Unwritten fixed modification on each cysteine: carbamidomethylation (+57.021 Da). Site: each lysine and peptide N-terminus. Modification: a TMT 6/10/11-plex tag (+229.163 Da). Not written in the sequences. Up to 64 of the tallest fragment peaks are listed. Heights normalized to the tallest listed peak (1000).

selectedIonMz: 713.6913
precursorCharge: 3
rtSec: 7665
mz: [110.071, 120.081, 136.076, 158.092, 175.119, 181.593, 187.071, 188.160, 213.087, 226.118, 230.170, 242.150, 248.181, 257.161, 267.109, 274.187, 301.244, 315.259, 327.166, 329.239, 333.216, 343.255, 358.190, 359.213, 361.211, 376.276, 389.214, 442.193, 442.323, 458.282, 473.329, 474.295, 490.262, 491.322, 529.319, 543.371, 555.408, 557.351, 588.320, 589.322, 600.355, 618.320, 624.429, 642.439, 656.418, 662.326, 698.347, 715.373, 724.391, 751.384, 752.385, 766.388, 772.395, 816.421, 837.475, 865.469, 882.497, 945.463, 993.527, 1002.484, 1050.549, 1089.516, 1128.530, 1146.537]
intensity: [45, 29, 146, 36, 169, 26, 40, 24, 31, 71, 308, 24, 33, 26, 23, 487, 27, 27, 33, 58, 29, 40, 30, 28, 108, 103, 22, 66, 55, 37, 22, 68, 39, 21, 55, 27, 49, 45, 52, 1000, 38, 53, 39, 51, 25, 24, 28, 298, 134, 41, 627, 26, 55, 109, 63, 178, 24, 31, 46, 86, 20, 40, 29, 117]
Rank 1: MLDYLQGSGETPQTDVR
Chance of being right: 99%
Modified residues: only the fixed ones; Molecular formula: C88[13C]4H148N23[15N]O32S; Calculated mass: 2138.0517 Da; Mass error: +0.2 ppm; Matched intensity: 79%; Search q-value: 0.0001; Precursor neutral mass: 2138.052 Da; Residues whose order the peaks leave open: none
Fragment assignments: 175.119 [y1] | 274.187 [y2] | 389.214 [y3] | 490.262 [y4] | 618.320 [y5] | 715.373 [y6] | 358.190 [y6++] | 816.421 [y7] | 945.463 [y8] | 1002.484 [y9] | 1089.516 [y10] | 1146.537 [y11] | 361.211 [b1] | 474.295 [b2] | 589.322 [b3] | 752.385 [b4] | 865.469 [b5] | 993.527 [b6] | 1050.549 [b7] | 158.092 [y1-NH3] | 257.161 [y2-NH3] | 698.347 [y6-NH3] | 1128.530 [y11-H2O] | 333.216 [a1] | 724.391 [a4] | 837.475 [a5] | 187.071 [int GE] | 226.118 [int PQ] | 242.150 [int LQ] | 327.166 [int TPQ] | 442.193 [int PQTD] | 136.076 [imm. Y] | 230.170 [whole tag]

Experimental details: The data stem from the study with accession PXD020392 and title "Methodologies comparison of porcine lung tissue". The sample was obtained from Sus scrofa domesticus. Experimental condition: material: lung tissue; tmt mix: control and hydrogen sulfide inhalation lung samples; fraction: fraction 4. Cleavage enzyme: trypsin. Acquisition details: instrument Orbitrap Fusion Lumos, fragmentation HCD.